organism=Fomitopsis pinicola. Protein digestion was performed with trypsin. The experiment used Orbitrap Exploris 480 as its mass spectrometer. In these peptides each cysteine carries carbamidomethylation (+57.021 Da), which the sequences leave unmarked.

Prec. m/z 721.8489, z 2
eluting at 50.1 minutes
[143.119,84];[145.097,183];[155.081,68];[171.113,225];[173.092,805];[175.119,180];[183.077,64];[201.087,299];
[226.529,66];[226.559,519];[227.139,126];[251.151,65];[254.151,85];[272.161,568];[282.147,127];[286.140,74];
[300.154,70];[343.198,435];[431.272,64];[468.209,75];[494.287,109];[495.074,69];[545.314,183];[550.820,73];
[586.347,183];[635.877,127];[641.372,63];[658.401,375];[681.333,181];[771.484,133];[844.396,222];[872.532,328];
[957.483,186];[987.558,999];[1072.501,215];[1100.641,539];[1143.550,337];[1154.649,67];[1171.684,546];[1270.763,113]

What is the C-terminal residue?
Arginine (R)

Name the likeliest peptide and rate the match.
EAVADLYNQTYR 0.99

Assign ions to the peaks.
175.119: y1
681.333: y5
844.396: y6
957.483: y7
1072.501: y8
1143.550: y9
201.087: b2
300.154: b3
183.077: b2-H2O
282.147: b3-H2O
468.209: b5-H2O
173.092: a2
272.161: a3
286.140: VAD internal

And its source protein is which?
Aminotransferase class I/classII large domain-containing protein (FOMPIDRAFT_1125403, S8FL48, Fomitopsis schrenkii), residues 110 to 121.